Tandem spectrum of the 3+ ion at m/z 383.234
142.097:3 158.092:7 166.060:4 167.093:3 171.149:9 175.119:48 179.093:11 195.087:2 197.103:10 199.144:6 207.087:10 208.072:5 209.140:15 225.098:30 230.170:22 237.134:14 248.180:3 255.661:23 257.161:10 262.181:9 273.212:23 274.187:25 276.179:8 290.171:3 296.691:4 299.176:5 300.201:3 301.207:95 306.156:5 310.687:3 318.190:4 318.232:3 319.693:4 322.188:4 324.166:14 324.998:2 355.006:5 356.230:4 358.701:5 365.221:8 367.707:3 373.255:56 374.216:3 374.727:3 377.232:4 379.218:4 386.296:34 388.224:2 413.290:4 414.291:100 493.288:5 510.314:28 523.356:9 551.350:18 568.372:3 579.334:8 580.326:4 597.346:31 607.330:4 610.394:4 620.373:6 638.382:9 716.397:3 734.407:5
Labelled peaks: 175.119 is y1 +R, 274.187 is y2 +V, 373.255 is y3 +V, 510.314 is y4 +H, 255.661 is y4 2+, 597.346 is y5 +S, 299.176 is y5 2+, 734.407 is y6 +H, 367.707 is y6 2+, 301.207 is b1 +[+229.1629]-A, 414.291 is b2 +I, 551.350 is b3 +H, 276.179 is b3 2+, 638.382 is b4 +S, 319.693 is b4 2+, 388.224 is b5 2+ +H, 158.092 is y1-NH3, 257.161 is y2-NH3, 356.230 is y3-NH3, 493.288 is y4-NH3, 579.334 is y5-H2O, 290.171 is y5-H2O 2+, 716.397 is y6-H2O, 358.701 is y6-H2O 2+, 620.373 is b4-H2O, 310.687 is b4-H2O 2+, 379.218 is b5-H2O 2+, 273.212 is a1, 386.296 is a2, 523.356 is a3, 377.232 is p-H2O 3+, 171.149 is int VV-CO, 197.103 is int HS-CO, 199.144 is int VV, 207.087 is int HS-H2O, 209.140 is int HV-CO, 225.098 is int HS, 237.134 is int HV, 306.156 is int SHV-H2O, 324.166 is int SHV, 230.170 is whole tag
Shortlist:
1. [+229.1629]-AIHSHVVR: 99%
Formula: C48[13C]4H87N16[15N]O12
Monoisotopic mass: 1146.6825 Da
Matched intensity: 88%
Cleavage: one end was not made by the enzyme
Residues whose order the peaks leave open: none

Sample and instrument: The sample analysed here came from Arabidopsis thaliana. Experimental condition: material: seedling. The protein sample was treated with trypsin for digestion. Note that the data were acquired on Q Exactive with HCD fragmentation.